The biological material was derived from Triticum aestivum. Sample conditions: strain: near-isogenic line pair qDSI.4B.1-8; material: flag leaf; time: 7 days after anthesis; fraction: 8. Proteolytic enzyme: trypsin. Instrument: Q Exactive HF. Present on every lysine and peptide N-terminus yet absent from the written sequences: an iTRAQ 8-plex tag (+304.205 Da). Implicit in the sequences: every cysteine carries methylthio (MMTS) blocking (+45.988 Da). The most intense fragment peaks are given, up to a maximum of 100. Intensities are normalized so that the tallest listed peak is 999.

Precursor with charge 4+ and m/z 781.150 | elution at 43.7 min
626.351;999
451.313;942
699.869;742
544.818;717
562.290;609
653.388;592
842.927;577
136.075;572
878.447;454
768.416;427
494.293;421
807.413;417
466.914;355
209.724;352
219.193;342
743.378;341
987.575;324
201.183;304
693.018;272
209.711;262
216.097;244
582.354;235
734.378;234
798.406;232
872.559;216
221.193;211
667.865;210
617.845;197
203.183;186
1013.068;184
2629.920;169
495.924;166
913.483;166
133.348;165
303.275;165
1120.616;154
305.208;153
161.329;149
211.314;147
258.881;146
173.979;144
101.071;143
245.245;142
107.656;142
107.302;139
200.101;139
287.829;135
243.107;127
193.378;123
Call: RVQLADTYM[+15.9949]SQAALGDANQDAMK (near certain, 99%)
Elemental formula: C117[13C]14H217N37[15N]2O44S2
Theoretical neutral mass: 3120.5793 Da
Matched intensity: 63%
Backbone bonds with an ion: 13 of 22
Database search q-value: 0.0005
Measured neutral mass: 3120.571 Da
Matched peaks:
mz,ion
451.313,y1
582.354,y2
653.388,y3
768.416,y4
872.559,b5
987.575,b6
494.293,b6²⁺
544.818,b7²⁺
626.351,b8²⁺
699.869,b9²⁺
743.378,b10²⁺
807.413,b11²⁺
842.927,b12²⁺
878.447,b13²⁺
617.845,b8-NH3²⁺
734.378,b10-H2O²⁺
798.406,b11-H2O²⁺
200.101,int QA
216.097,int SQ
243.107,int NQ
101.071,imm. Q
136.075,imm. Y
305.208,cleaved tag